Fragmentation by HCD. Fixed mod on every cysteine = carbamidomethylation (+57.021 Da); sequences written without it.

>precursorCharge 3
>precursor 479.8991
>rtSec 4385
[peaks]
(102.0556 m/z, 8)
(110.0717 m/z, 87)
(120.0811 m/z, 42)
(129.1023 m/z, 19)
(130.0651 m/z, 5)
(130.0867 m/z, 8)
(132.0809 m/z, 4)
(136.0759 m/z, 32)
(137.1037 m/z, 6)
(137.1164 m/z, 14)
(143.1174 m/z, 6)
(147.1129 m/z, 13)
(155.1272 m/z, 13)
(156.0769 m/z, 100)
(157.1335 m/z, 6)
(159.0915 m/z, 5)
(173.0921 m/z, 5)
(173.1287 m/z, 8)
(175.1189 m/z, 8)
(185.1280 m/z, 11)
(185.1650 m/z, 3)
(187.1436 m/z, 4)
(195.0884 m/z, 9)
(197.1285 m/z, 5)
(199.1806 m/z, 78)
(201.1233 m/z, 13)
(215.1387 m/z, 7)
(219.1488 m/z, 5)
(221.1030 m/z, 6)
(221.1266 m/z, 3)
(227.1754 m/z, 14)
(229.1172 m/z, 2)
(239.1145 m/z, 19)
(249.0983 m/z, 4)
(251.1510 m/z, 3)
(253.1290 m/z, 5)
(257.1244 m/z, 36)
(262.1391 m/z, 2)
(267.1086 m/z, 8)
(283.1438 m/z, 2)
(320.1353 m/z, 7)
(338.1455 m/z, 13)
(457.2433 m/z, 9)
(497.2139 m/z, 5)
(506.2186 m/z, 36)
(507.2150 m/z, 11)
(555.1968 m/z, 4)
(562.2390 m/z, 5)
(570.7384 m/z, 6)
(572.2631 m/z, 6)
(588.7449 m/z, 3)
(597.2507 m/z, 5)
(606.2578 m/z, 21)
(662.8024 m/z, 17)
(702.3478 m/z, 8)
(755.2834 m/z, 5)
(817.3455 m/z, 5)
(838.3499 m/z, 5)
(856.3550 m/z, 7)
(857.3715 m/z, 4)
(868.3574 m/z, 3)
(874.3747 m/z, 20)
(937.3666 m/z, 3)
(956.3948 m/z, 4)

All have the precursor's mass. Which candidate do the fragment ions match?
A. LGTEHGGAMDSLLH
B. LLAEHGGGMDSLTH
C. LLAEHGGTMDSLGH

Option B.

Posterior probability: 99%
Fragment ions: Imm-E (102.06); Imm-H (110.07); y1 (156.08); internal LA-CO (157.13); internal SL-CO (173.13); internal LA (185.13); internal LT-CO (187.14); internal HG (195.09); internal LT-H2O (197.13); a2 (199.18); internal SL (201.12); internal LT (215.14); b2 (227.18); y2-H2O (239.11); internal EH-H2O (249.10); y2 (257.12); internal EH (267.11); internal AEH-H2O (320.14); internal AEH (338.15); y4 (457.24); y10-H2O++ (497.21); y10++ (506.22); y11++ (570.74); y5 (572.26); y12-H2O++ (597.25); y12++ (606.26); y13++ (662.80); y8 (817.35); y9-H2O (856.36); y9 (874.37)